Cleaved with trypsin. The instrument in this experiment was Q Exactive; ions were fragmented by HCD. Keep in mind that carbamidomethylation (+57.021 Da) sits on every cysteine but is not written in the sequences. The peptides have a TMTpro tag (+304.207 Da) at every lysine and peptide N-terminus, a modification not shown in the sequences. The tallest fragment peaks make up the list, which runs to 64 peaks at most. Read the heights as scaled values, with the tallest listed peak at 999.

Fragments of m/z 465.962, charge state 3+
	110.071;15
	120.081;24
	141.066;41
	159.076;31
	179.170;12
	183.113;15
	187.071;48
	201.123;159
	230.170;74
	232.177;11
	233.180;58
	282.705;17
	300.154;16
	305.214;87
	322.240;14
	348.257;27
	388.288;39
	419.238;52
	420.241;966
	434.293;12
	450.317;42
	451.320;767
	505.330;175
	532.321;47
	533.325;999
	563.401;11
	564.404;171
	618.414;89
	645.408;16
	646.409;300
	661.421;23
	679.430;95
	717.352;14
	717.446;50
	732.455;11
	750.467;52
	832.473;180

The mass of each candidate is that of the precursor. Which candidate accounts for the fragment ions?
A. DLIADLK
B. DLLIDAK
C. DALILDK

A

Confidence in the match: 99%
Annotation:
159.076	AD-CO internal
187.071	AD internal
282.705	y2^2+
300.154	IAD internal
305.214	cleaved tag
420.241	b1
434.293	y1-NH3
451.320	y1
505.330	a2
533.325	b2
564.404	y2
618.414	a3
646.409	b3
661.421	y3-H2O
679.430	y3
717.446	b4
732.455	y4-H2O
750.467	y4
832.473	b5